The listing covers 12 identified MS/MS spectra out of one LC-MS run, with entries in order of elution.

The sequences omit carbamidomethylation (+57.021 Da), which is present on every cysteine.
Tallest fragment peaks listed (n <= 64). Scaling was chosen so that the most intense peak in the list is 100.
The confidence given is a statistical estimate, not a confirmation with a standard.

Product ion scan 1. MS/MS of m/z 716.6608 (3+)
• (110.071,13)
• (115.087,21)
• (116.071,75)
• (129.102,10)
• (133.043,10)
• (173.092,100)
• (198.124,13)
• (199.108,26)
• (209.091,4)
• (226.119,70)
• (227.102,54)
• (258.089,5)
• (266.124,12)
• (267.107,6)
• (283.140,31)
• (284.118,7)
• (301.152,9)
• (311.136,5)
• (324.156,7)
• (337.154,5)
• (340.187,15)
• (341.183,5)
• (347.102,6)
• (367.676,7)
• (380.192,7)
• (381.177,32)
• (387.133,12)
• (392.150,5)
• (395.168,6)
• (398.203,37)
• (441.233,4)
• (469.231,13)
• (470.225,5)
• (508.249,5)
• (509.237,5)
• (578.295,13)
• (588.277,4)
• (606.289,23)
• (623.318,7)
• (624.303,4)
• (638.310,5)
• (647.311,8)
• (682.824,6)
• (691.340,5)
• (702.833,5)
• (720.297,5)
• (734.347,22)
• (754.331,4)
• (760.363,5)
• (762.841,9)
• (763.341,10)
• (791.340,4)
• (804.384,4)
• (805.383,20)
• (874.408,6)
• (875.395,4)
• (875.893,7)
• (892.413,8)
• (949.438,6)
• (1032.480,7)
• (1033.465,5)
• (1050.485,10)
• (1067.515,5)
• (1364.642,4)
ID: PELEHQASGTKDACPEPQGP, 0.99
PTMs: only the fixed ones
Calculated mass: 2146.9589 Da
Precursor mass error: +0.8 ppm
Order taken from the database: P1-E2, K11-D12, P15-E16
Ions assigned: imm. H at 110.07 | y1 at 116.07 | imm. C(cam) at 133.04 | y2 at 173.09 | PQ-CO internal at 198.12 | a2 at 199.11 | b2-H2O at 209.09 | PQ internal at 226.12 | b2 at 227.10 | CP internal at 258.09 | HQ internal at 266.12 | EH internal at 267.11 | y3-H2O at 283.14 | y3 at 301.15 | PEP internal at 324.16 | b3 at 340.19 | DAC internal at 347.10 | b6++ at 367.68 | y4-H2O at 380.19 | y4-NH3 at 381.18 | CPE internal at 387.13 | EHQ internal at 395.17 | y4 at 398.20 | a4 at 441.23 | b4 at 469.23 | LEHQ internal at 508.25 | y5-H2O at 509.24 | a5 at 578.30 | b5-H2O at 588.28 | b5 at 606.29 | y6 at 624.30 | b12-H2O++ at 638.31 | b12++ at 647.31 | b13++ at 682.82 | b6 at 734.35 | b14-NH3++ at 754.33 | b14++ at 762.84 | y15-NH3++ at 763.34 | b7 at 805.38 | b8-H2O at 874.41 | b8-NH3 at 875.40 | b16++ at 875.89 | b8 at 892.41 | b9 at 949.44 | b10-H2O at 1032.48 | b10-NH3 at 1033.47 | b10 at 1050.49 | b13 at 1364.64

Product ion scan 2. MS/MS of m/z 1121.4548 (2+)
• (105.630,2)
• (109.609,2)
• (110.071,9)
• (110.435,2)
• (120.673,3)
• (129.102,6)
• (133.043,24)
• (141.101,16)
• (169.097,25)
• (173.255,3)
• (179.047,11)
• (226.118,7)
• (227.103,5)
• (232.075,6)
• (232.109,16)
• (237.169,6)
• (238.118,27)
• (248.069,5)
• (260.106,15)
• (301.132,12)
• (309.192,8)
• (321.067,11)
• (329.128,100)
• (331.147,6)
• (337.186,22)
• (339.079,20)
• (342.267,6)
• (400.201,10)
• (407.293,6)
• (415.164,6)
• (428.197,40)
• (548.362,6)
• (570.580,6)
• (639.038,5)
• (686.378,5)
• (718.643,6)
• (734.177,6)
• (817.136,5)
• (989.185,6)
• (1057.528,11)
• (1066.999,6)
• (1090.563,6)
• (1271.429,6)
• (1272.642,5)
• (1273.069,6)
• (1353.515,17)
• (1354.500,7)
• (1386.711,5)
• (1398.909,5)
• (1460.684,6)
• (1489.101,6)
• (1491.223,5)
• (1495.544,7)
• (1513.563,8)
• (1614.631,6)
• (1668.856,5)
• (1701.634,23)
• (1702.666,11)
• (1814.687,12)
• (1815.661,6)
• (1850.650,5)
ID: PACVISTCPRPVCCASSCC, 0.90
PTMs: only the fixed ones
Calculated mass: 2240.8927 Da
Precursor mass error: +1.0 ppm
Order taken from the database: P1-A2, S6-T7, P9-S17
Ions assigned: imm. C(cam) at 133.04 | a2 at 141.10 | b2 at 169.10 | y1 at 179.05 | AC internal at 232.08 | CV-CO internal at 232.11 | SC internal at 248.07 | CV internal at 260.11 | a3 at 301.13 | y2-H2O at 321.07 | b3 at 329.13 | y2 at 339.08 | a4 at 400.20 | b4 at 428.20 | y11 at 1353.52 | y12-H2O at 1495.54 | y12 at 1513.56 | y14 at 1701.63

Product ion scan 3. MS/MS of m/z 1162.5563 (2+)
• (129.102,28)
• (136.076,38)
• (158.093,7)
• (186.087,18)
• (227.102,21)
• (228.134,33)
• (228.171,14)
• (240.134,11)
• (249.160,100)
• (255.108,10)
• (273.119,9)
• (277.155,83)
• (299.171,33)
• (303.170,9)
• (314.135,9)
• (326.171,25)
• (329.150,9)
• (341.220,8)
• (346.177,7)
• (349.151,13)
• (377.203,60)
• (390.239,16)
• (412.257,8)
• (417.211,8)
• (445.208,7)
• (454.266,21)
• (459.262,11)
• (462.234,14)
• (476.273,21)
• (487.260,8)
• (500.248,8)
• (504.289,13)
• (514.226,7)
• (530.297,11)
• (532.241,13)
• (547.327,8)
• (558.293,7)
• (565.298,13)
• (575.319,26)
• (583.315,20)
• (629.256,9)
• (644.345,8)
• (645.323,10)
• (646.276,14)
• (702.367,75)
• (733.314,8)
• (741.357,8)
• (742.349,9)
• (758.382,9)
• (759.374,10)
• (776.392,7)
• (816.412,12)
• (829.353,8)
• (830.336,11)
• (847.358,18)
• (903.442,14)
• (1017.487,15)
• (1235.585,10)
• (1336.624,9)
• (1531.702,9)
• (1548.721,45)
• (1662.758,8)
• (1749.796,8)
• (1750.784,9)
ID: YILNASNPDTAFNSNPEVKET, 0.99
PTMs: none
Calculated mass: 2323.0968 Da
Precursor mass error: +0.5 ppm
Order taken from the database: Y1-I2, N4-A5, P8-T10, A11-F12, P16-E17, K19-T21
Ions assigned: imm. Y at 136.08 | NA-CO internal at 158.09 | NA internal at 186.09 | PE internal at 227.10 | LN internal at 228.13 | VK internal at 228.17 | a2 at 249.16 | NAS-H2O internal at 255.11 | NAS internal at 273.12 | b2 at 277.16 | LNA internal at 299.17 | PDT internal at 314.14 | PEV internal at 326.17 | ILN internal at 341.22 | FNS internal at 349.15 | y3 at 377.20 | b3 at 390.24 | ILNA internal at 412.26 | PEVK internal at 454.27 | y4 at 476.27 | b4-NH3 at 487.26 | PDTAF internal at 532.24 | a5 at 547.33 | b5-NH3 at 558.29 | b5 at 575.32 | b6-H2O at 644.35 | b6-NH3 at 645.32 | y6 at 702.37 | b7-H2O at 758.38 | b7-NH3 at 759.37 | b7 at 776.39 | y7 at 816.41 | y8 at 903.44 | y9 at 1017.49 | y11 at 1235.59 | y14-NH3 at 1531.70 | y14 at 1548.72 | y15 at 1662.76 | y16 at 1749.80

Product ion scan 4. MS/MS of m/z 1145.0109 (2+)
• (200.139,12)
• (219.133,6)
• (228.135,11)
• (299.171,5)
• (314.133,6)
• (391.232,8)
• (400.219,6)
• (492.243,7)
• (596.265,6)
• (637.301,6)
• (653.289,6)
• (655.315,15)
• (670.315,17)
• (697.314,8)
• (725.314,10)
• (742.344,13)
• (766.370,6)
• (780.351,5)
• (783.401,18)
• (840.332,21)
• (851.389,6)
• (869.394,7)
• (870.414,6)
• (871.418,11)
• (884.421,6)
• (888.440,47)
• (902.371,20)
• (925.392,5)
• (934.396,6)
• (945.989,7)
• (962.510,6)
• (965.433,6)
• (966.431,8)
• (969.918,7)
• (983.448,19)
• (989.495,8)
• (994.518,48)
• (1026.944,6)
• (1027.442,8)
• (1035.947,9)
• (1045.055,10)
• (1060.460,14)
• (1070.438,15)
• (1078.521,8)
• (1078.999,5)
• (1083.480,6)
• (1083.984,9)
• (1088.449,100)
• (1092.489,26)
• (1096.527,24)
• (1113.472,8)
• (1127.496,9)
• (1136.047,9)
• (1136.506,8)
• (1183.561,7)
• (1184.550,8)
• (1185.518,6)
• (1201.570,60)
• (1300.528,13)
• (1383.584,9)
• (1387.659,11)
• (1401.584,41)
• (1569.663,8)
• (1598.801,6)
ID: TFDKYSCWPDTPANTTANIS, 0.99
PTMs: only the fixed ones
Calculated mass: 2288.0056 Da
Precursor mass error: +0.7 ppm
Order taken from the database: T1-K4, P12-A13, N14-N18
Ions assigned: NI-CO internal at 200.14 | y2 at 219.13 | NI internal at 228.14 | ANI internal at 299.17 | PDT internal at 314.13 | TANI internal at 400.22 | b4 at 492.24 | PDTPAN internal at 596.27 | b5-H2O at 637.30 | b5 at 655.32 | b6-NH3 at 725.31 | b6 at 742.34 | y9-H2O at 870.41 | y9-NH3 at 871.42 | y9 at 888.44 | b7 at 902.37 | b16-H2O++ at 934.40 | b17-H2O++ at 969.92 | y10 at 989.50 | b18-H2O++ at 1026.94 | b18-NH3++ at 1027.44 | b18++ at 1035.95 | a8 at 1060.46 | b8-H2O at 1070.44 | b19-H2O++ at 1083.48 | b19-NH3++ at 1083.98 | b8 at 1088.45 | b19++ at 1092.49 | prec-NH3++ at 1136.51 | y12-H2O at 1183.56 | y12-NH3 at 1184.55 | b9 at 1185.52 | y12 at 1201.57 | b10 at 1300.53 | b11-H2O at 1383.58 | y13 at 1387.66 | b11 at 1401.58 | b13 at 1569.66

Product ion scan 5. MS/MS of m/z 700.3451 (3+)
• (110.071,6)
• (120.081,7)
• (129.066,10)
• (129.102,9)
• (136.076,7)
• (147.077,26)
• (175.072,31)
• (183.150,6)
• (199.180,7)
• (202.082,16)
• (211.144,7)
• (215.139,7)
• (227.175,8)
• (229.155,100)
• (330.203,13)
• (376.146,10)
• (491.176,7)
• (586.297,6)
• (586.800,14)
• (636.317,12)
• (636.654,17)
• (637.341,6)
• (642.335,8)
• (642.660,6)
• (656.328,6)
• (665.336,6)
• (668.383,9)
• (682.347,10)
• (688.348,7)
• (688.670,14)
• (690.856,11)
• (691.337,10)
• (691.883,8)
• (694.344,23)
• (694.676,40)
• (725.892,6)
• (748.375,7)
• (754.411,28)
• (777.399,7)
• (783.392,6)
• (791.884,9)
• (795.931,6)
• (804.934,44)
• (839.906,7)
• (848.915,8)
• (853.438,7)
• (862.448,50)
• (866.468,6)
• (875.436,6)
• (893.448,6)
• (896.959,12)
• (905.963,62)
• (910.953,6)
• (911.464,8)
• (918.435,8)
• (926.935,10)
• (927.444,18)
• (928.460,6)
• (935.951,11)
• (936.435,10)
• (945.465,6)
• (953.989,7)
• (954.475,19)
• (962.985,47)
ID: SSNSDTGDLQESLKHGLTPI, 0.90
PTMs: none
Calculated mass: 2098.0178 Da
Precursor mass error: -2.1 ppm
Order taken from the database: L9-L17, P19-I20
Ions assigned: imm. H at 110.07 | a2 at 147.08 | b2 at 175.07 | SN internal at 202.08 | y2-H2O at 211.14 | LT internal at 215.14 | y2 at 229.16 | y3 at 330.20 | b4 at 376.15 | b5 at 491.18 | y12++ at 668.38 | prec-H2O+++ at 694.34 | prec-NH3+++ at 694.68 | y13++ at 725.89 | y14++ at 754.41 | y15-H2O++ at 795.93 | y15++ at 804.93 | y16-H2O++ at 853.44 | y16++ at 862.45 | y17-H2O++ at 896.96 | y17++ at 905.96 | b18-H2O++ at 926.94 | b18-H2O++ isotope at 927.44 | b18++ at 935.95 | y18-H2O++ at 953.99 | y18-NH3++ at 954.48 | y18++ at 962.99

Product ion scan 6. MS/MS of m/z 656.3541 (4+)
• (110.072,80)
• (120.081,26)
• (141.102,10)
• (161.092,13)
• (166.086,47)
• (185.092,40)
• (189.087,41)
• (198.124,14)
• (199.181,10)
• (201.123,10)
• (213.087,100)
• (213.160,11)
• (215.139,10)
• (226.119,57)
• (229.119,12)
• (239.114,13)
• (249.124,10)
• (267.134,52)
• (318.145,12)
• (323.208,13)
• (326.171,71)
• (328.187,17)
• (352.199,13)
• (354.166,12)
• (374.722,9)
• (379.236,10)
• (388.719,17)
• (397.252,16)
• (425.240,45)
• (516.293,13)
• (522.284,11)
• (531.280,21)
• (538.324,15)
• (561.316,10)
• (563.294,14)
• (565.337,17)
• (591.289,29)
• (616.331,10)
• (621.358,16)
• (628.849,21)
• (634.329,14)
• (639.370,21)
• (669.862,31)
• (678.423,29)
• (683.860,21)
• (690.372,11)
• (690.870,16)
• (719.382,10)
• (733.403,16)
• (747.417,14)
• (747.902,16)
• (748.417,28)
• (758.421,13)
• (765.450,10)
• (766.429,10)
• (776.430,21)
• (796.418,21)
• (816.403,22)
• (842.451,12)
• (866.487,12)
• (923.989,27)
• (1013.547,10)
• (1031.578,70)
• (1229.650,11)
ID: PDLVITHPALDGHPQPPKELISTF, 0.99
PTMs: none
Calculated mass: 2621.3853 Da
Precursor mass error: +0.7 ppm
Order taken from the database: P8-G12, P14-Q15, P16-L20
Ions assigned: imm. H at 110.07 | imm. F at 120.08 | ST-CO internal at 161.09 | y1 at 166.09 | a2 at 185.09 | ST internal at 189.09 | PQ-CO internal at 198.12 | IS internal at 201.12 | b2 at 213.09 | LV internal at 213.16 | IT internal at 215.14 | PQ internal at 226.12 | DL internal at 229.12 | TH internal at 239.11 | y2-H2O at 249.12 | y2 at 267.13 | PPK internal at 323.21 | b3 at 326.17 | DLV internal at 328.19 | ITH internal at 352.20 | y3 at 354.17 | b7++ at 388.72 | b4 at 425.24 | y9++ at 516.29 | b15+++ at 531.28 | b5 at 538.32 | PPKEL internal at 565.34 | PALDGH internal at 591.29 | y17+++ at 616.33 | b6-H2O at 621.36 | y11++ at 628.85 | b6 at 639.37 | PPKELI internal at 678.42 | b13++ at 683.86 | b20+++ at 719.38 | b7-H2O at 758.42 | b7 at 776.43 | b15++ at 796.42 | y23+++ at 842.45 | y17++ at 923.99 | y9 at 1031.58 | b12 at 1229.65

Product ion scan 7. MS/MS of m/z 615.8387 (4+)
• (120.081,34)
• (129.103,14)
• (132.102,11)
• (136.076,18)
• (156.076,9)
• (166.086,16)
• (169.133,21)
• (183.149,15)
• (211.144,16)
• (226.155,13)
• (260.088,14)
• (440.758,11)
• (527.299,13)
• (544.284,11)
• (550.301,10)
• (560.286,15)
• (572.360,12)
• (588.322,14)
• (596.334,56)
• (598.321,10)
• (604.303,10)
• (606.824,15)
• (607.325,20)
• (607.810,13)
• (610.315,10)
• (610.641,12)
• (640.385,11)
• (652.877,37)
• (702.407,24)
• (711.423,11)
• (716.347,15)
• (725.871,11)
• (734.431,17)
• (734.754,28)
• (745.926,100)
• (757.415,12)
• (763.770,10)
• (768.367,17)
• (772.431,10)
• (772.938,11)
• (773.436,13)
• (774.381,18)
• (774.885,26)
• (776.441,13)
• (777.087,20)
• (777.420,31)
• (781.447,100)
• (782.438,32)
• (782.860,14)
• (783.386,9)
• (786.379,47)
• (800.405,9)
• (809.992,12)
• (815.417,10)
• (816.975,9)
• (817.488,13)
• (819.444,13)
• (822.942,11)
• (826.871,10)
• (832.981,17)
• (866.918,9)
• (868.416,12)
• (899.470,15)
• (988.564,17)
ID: DGSPKPGFLASVIPVDRRPGAPNL, 0.90
PTMs: none
Calculated mass: 2459.3285 Da
Precursor mass error: -1.1 ppm
Order taken from the database: G2-S3, P4-K5, P6-F8, P14-D16, R17-N23
Ions assigned: imm. F at 120.08 | y1 at 132.10 | IP-CO internal at 183.15 | IP internal at 211.14 | PK internal at 226.16 | b3 at 260.09 | y8++ at 440.76 | PKPGF internal at 527.30 | y11++ at 596.33 | PKPGFL internal at 640.39 | y12++ at 652.88 | y13++ at 702.41 | y21+++ at 734.43 | y14++ at 745.93 | b8-H2O at 768.37 | y15-H2O++ at 772.43 | y15-NH3++ at 772.94 | y15-NH3++ isotope at 773.44 | b23+++ at 777.09 | b23+++ isotope at 777.42 | y15++ at 781.45 | y23+++ at 782.44 | b8 at 786.38 | b9 at 899.47 | y19++ at 988.56

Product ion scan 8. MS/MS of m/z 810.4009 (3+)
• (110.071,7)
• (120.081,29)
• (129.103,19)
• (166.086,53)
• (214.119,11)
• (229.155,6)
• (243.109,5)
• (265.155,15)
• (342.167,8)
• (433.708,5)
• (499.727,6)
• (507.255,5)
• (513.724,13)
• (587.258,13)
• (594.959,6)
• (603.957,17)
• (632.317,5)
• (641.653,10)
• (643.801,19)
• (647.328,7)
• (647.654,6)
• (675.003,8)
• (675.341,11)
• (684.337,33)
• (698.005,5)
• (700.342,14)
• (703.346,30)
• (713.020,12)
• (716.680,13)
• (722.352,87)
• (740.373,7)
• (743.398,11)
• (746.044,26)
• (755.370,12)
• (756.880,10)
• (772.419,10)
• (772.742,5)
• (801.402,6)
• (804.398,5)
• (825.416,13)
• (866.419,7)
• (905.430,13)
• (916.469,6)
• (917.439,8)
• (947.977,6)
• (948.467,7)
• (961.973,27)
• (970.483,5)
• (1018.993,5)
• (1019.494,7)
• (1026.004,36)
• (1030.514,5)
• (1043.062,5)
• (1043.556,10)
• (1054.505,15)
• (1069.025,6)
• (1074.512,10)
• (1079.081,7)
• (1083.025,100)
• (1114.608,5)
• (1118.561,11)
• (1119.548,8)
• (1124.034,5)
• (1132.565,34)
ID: KAGQESQHCFLLLHCLQGGVF, 0.99
PTMs: only the fixed ones
Calculated mass: 2428.1780 Da
Precursor mass error: +1.2 ppm
Order taken from the database: K1-H8
Ions assigned: imm. H at 110.07 | b3-H2O++ at 120.08 | y1 at 166.09 | GGV internal at 214.12 | QGG internal at 243.11 | y2 at 265.16 | b8++ at 433.71 | y5 at 507.26 | b9++ at 513.72 | b10++ at 587.26 | b11++ at 643.80 | b12++ at 700.34 | b13++ at 756.88 | prec-H2O+++ at 804.40 | b14++ at 825.42 | b8 at 866.42 | b15++ at 905.43 | y8 at 917.44 | b16++ at 961.97 | b17++ at 1026.00 | y9 at 1030.51 | b18++ at 1054.51 | b19-NH3++ at 1074.51 | b19++ at 1083.03 | b20-NH3++ at 1124.03 | b20++ at 1132.57

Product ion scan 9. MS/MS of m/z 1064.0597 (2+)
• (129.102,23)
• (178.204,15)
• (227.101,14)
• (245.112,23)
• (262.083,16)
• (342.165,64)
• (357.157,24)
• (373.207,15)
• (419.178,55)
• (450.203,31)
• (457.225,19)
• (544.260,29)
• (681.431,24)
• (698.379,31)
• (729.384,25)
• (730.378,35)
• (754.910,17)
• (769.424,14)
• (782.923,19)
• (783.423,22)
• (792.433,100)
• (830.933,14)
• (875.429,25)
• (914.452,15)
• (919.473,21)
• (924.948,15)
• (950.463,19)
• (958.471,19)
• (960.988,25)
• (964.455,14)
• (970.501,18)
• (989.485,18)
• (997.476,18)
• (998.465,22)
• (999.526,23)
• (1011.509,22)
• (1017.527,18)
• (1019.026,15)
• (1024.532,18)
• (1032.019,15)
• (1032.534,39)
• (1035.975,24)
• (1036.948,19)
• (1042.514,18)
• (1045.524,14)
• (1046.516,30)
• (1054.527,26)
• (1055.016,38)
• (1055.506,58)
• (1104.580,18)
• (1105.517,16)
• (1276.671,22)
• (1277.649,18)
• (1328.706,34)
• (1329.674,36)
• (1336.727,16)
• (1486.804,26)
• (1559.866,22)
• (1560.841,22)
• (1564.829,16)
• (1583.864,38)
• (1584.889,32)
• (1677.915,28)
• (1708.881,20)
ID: LDIDSPPITARNTGIICTIG, 0.90
PTMs: only the fixed ones
Calculated mass: 2126.1042 Da
Precursor mass error: +0.3 ppm
Order taken from the database: L1-D4, P7-I8, T9-A10, R11-I15, T18-G20
Ions assigned: y4 at 450.20 | b4 at 457.23 | b5 at 544.26 | b15++ at 782.92 | y15-H2O++ at 783.42 | y15++ at 792.43 | b17++ at 919.47 | b18-H2O++ at 960.99 | b19-H2O++ at 1017.53 | y10 at 1104.58 | y12 at 1276.67 | y14 at 1486.80 | b15 at 1564.83 | y15 at 1583.86 | b16 at 1677.92

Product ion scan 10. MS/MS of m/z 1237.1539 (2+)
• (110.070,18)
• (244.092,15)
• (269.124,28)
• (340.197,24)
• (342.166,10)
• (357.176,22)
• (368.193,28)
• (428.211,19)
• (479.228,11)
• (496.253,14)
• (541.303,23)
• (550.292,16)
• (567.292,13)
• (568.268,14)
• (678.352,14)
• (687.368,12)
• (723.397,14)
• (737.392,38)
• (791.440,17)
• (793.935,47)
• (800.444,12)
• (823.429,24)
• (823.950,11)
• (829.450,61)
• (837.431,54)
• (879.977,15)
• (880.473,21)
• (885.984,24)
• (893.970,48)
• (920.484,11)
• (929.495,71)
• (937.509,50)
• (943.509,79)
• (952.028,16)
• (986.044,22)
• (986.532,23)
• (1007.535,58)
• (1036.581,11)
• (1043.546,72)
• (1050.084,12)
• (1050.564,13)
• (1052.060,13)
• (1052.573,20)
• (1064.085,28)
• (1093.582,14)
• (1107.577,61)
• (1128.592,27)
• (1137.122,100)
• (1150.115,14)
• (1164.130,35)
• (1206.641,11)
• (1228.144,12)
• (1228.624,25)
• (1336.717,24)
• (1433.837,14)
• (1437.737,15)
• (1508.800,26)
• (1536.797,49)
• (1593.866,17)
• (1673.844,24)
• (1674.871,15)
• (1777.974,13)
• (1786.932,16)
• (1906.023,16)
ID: AEPGNVQALCGRALVHLALDQLQ, 0.99
PTMs: only the fixed ones
Calculated mass: 2472.2907 Da
Precursor mass error: +1.0 ppm
Order taken from the database: A1-E2, P3-V6, A8-L9, G11-L14
Ions assigned: imm. H at 110.07 | DQ internal at 244.09 | PGN internal at 269.12 | LDQ internal at 357.18 | PGNV internal at 368.19 | ALDQ internal at 428.21 | PGNVQ internal at 496.25 | PGNVQA internal at 567.29 | b6 at 568.27 | y6 at 687.37 | y7 at 800.44 | b16++ at 837.43 | y16-H2O++ at 880.47 | b17++ at 893.97 | y8-NH3 at 920.48 | b18++ at 929.50 | y8 at 937.51 | b19++ at 986.04 | y9 at 1036.58 | b20++ at 1043.55 | b21++ at 1107.58 | y21-NH3++ at 1128.59 | y21++ at 1137.12 | b22++ at 1164.13 | prec-H2O++ at 1228.14 | prec-NH3++ at 1228.62 | y13 at 1433.84 | b14 at 1437.74 | a15 at 1508.80 | b15 at 1536.80 | y14 at 1593.87 | b16 at 1673.84 | y16 at 1777.97 | b17 at 1786.93 | y17 at 1906.02

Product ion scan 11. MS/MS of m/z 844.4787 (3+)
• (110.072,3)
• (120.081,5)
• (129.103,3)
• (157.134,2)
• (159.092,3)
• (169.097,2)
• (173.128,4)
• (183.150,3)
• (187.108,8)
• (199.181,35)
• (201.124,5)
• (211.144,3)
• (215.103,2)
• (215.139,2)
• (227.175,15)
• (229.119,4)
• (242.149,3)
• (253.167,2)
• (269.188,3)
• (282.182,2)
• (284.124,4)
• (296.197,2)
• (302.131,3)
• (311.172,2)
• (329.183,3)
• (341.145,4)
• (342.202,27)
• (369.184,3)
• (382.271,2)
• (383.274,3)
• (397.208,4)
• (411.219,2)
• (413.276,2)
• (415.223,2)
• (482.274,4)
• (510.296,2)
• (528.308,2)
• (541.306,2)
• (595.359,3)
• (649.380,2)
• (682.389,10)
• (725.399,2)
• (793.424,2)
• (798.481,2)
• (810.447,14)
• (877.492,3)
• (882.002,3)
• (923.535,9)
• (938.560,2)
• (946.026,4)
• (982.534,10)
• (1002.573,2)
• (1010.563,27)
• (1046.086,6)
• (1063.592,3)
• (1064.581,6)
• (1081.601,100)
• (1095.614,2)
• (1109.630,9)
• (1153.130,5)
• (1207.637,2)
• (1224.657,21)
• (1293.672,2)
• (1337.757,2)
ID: LLDVSLQSILRPDPPQGLRVESV, 0.90
PTMs: none
Calculated mass: 2530.4119 Da
Precursor mass error: +0.9 ppm
Order taken from the database: S8-L10, P12-D13, P14-V23
Ions assigned: SL-CO internal at 173.13 | y2-H2O at 187.11 | a2 at 199.18 | SL internal at 201.12 | DV internal at 215.10 | b2 at 227.18 | LD internal at 229.12 | LQ internal at 242.15 | SLQ-H2O internal at 311.17 | SLQ internal at 329.18 | b3 at 342.20 | y4-H2O at 415.22 | LRPD internal at 482.27 | b5-H2O at 510.30 | b5 at 528.31 | y10++ at 541.31 | PPQGLR internal at 649.38 | y13++ at 725.40 | y16++ at 882.00 | y17++ at 946.03 | y18++ at 1002.57 | y19++ at 1046.09 | y10-H2O at 1063.59 | y10-NH3 at 1064.58 | y10 at 1081.60 | y20++ at 1095.61 | y21++ at 1153.13 | y12 at 1293.67

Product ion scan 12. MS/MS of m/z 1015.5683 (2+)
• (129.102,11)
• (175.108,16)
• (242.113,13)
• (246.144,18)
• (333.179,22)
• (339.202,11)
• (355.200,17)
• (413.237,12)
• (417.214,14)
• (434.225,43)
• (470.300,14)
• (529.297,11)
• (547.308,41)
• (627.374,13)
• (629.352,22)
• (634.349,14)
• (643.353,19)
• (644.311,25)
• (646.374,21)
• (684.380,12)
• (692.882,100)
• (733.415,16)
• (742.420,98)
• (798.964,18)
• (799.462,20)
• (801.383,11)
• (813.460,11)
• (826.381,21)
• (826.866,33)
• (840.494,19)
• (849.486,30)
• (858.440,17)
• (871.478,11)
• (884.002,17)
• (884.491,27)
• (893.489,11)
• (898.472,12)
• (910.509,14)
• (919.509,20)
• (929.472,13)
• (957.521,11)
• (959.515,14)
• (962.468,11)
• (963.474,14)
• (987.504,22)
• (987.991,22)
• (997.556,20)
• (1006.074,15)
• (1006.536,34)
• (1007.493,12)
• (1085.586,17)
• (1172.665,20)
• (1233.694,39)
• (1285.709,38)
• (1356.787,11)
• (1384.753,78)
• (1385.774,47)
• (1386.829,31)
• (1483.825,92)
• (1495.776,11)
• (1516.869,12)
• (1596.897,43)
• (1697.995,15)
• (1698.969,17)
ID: AMVENVTLARSLVVLTSAGV, 0.99
PTMs: none
Calculated mass: 2029.1242 Da
Precursor mass error: -1.0 ppm
Order taken from the database: A1-V6, T7-L8, S11-L12, G19-V20
Ions assigned: y2 at 175.11 | y3 at 246.14 | y4 at 333.18 | y5 at 434.23 | y6-H2O at 529.30 | y6 at 547.31 | b12-H2O++ at 634.35 | b12++ at 643.35 | b6 at 644.31 | y7 at 646.37 | b13-NH3++ at 684.38 | b13++ at 692.88 | b14-H2O++ at 733.42 | b14++ at 742.42 | b15++ at 798.96 | b15++ isotope at 799.46 | b16-H2O++ at 840.49 | b16++ at 849.49 | b8 at 858.44 | b17-H2O++ at 884.00 | b17-NH3++ at 884.49 | b18-H2O++ at 919.51 | b9 at 929.47 | b10 at 1085.59 | b12 at 1285.71 | b13 at 1384.75 | y14 at 1386.83 | b14 at 1483.83 | b15 at 1596.90 | b16 at 1698.00

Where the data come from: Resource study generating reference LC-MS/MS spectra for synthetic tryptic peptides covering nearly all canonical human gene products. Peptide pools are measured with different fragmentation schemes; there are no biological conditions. Experimental condition: run type: standard. Fragmentation used: HCD. The sample consists of synthetic peptides.